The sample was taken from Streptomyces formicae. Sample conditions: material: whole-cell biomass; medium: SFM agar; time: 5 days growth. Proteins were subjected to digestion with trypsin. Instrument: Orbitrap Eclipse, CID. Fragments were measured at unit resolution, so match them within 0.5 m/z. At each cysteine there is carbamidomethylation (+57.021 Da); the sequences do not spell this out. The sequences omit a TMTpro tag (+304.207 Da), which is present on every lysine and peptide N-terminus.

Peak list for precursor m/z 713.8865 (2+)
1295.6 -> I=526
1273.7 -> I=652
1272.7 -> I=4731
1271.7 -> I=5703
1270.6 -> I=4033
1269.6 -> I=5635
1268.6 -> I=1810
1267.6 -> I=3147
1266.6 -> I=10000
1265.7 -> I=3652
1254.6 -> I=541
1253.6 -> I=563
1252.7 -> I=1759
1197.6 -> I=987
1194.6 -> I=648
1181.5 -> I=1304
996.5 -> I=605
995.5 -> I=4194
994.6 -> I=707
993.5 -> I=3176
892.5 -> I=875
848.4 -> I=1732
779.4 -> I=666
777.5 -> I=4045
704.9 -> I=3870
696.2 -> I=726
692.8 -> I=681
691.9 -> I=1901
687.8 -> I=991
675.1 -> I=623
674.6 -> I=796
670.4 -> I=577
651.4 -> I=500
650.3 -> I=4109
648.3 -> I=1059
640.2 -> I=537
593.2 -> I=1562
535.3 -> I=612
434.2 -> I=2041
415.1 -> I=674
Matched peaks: 650.3: y5; 779.4: y6; 892.5: y7; 993.5: y8; 434.2: b1; 535.3: b2; 648.3: b3; 777.5: b4; 848.4: b5; 995.5: b6; 1181.5: b7; 1252.7: b8; 415.1: y3-NH3; 704.9: precursor-H2O(2+); 651.4: y5+i; 994.6: y8+i; 996.5: b6+i; 1253.6: b8+i
Proposed sequence: ETLEAFWAR [firm]
Modified residues: only the fixed ones
Chemical formula: C60[13C]7H100N14[15N]2O18
Theoretical neutral mass: 1425.7577 Da
Precursor mass error: +0.5 ppm
Intensity explained: 39%
Bond coverage: 8 of 8
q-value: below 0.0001
Protein: Long-chain-fatty-acid--CoA ligase (KY5_0297c, A0A291Q1D9)
Location: 272-280
Observed mass: 1425.758 Da
Order not shown by the fragments: none